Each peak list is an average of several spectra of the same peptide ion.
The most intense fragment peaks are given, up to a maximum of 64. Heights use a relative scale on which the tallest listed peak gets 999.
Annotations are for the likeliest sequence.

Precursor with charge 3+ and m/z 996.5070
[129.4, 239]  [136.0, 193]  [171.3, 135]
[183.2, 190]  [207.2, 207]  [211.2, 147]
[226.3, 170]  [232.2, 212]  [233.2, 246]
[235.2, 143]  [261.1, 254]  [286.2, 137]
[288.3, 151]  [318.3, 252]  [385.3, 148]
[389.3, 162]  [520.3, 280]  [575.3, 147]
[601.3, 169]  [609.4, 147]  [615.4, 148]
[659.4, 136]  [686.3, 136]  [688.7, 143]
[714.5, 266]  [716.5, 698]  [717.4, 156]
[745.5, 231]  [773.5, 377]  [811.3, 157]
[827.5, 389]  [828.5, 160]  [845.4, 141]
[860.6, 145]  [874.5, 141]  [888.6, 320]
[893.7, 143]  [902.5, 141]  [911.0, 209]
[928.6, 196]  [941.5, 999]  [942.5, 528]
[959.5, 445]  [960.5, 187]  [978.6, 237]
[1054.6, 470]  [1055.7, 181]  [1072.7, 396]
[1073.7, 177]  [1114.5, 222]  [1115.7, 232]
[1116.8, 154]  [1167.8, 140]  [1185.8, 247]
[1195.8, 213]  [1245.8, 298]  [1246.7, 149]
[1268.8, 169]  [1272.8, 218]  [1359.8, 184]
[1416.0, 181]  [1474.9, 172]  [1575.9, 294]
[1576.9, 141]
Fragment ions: 261.1 is y2 +NK, 232.2 is y4++ +DS, 520.3 is y5 +G, 716.5 is y7 +PV, 941.5 is y9 +PQ, 1054.6 is y10 +I, 1167.8 is y11 +I, 1268.8 is y12 +T, 714.5 is b6, 827.5 is b7 +L, 928.6 is b8 +T, 615.4 is b11++ +MGI, 811.3 is b14++ +M(+15.99)ED, 860.6 is b15++ +V, 911.0 is b16++ +T, 1072.7 is b19++ +IIP, 1359.8 is b12-NH3, 717.4 is y7 iso1, 828.5 is b7 iso1, 942.5 is y9 iso1, 1055.7 is y10 iso1
Best candidate: RDVETILTMGIM(+15.99)EDVTIIPQPVGDSNK
Confidence in the match: moderate
Next best: RDVETILTM(+15.99)GIMEDVTIIPQPVGDSNK - very low

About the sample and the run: The sample was obtained from Zea mays. Ion dissociation was performed by HCD. Fragment masses are of low resolution, good to about 0.5 m/z.